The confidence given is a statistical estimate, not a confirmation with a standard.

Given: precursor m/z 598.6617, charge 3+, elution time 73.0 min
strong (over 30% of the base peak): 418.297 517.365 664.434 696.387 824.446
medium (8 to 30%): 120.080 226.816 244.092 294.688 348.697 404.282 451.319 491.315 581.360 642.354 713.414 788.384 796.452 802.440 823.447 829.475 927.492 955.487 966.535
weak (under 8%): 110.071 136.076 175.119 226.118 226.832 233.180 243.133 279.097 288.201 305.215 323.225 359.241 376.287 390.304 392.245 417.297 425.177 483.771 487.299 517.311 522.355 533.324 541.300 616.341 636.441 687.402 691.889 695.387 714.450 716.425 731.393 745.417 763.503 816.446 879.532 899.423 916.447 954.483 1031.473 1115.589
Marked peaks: b2 (517.365); b3 (664.434); b1 (404.282); y7 (788.384); imm. F (120.080); tag ion (305.215); y5 (616.341); y9 (1031.473); y1 (175.119); y8 (916.447); y4 (487.299); y8-17 (899.423); a3 (636.441); b4 (763.503); a1 (376.287); y3 (359.241); y2 (288.201)
Matches:
* (tmtpro)-VLFVDQGDEQALR, near certain
Theoretical neutral mass: 1792.9644 Da
Precursor error: -0.6 ppm
Backbone bonds with an ion: 11 of 12
Measured neutral mass: 1792.963 Da
Stretches of unproven order: G7-D8

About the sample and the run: Digestion: trypsin. For these measurements the instrument was Orbitrap Fusion Lumos.